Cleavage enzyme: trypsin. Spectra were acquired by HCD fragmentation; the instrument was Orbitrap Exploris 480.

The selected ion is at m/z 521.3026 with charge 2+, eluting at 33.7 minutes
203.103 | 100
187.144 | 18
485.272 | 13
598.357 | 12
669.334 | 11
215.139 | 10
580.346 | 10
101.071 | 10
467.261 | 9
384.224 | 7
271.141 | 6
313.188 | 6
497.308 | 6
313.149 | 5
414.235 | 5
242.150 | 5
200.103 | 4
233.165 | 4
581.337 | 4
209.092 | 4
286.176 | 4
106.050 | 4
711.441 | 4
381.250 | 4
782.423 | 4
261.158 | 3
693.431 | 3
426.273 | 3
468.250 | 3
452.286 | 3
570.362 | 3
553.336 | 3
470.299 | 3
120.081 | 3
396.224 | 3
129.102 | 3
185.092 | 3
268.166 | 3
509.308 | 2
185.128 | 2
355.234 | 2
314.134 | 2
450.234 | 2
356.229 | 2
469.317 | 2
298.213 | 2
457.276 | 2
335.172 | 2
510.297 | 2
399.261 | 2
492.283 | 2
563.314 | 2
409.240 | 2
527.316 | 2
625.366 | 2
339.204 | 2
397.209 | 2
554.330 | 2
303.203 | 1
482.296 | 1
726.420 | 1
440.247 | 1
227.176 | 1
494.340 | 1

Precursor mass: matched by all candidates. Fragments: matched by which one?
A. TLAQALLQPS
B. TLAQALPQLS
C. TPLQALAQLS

A; TLAQALLQPS. The b and y ion matches total 8 for A, 6 for B and 2 for C.

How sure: 0.99
Marked peaks: [(101.071, "Imm-Q"), (106.050, "y_1"), (185.092, "y_2-H2O"), (185.128, "internal LA"), (187.144, "a_2"), (200.103, "internal AQ"), (203.103, "y_2"), (215.139, "b_2"), (227.176, "internal LL"), (242.150, "internal LQ"), (268.166, "b_3-H2O"), (271.141, "internal AQA"), (286.176, "b_3"), (298.213, "internal ALL"), (313.149, "y_3-H2O"), (313.188, "internal LAQ"), (314.134, "y_3-NH3"), (339.204, "internal LQP"), (355.234, "internal LLQ"), (384.224, "internal LAQA"), (396.224, "b_4-H2O"), (397.209, "b_4-NH3"), (414.235, "b_4"), (426.273, "internal QALL"), (452.286, "internal LLQP"), (457.276, "a_5"), (467.261, "b_5-H2O"), (468.250, "b_5-NH3"), (485.272, "b_5"), (570.362, "a_6"), (580.346, "b_6-H2O"), (598.357, "b_6"), (693.431, "b_7-H2O"), (711.441, "b_7")]